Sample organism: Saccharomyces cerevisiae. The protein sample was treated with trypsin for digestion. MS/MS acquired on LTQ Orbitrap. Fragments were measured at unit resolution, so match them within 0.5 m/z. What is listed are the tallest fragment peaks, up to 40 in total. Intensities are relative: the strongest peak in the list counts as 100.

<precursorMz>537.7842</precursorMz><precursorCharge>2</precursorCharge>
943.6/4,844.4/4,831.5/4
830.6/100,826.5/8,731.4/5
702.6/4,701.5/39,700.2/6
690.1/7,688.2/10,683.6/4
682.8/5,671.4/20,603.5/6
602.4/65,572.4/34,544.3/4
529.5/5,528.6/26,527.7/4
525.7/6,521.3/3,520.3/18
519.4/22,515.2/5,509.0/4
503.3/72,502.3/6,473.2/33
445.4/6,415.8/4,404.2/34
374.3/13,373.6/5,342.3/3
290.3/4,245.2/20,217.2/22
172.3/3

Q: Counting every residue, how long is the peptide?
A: Its length is 9 residues.

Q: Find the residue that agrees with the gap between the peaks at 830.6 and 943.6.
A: A residue mass of 113.1, that of leucine or isoleucine (L/I), matches the observed gap of 113.0.

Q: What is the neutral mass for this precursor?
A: Subtract 1.00728 from the m/z and multiply the result by 2: 1073.554 Da.

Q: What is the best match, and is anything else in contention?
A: MIEVVVNDR
Posterior probability: 99%

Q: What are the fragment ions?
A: a2 217.2, b2 245.2, y2 290.3, y6-H2O++ 342.3, b3 374.3, y3 404.2, y7++ 415.8, a4 445.4, y4 503.3, parent-H2O++ 528.6, b5 572.4, y5 602.4, y5 13C 603.5, b6 671.4, y6 701.5, y6 13C 702.6, y7 830.6, y7 13C 831.5, y8 943.6

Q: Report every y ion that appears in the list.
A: y2, y3, y4, y5, y6, y7 and y8.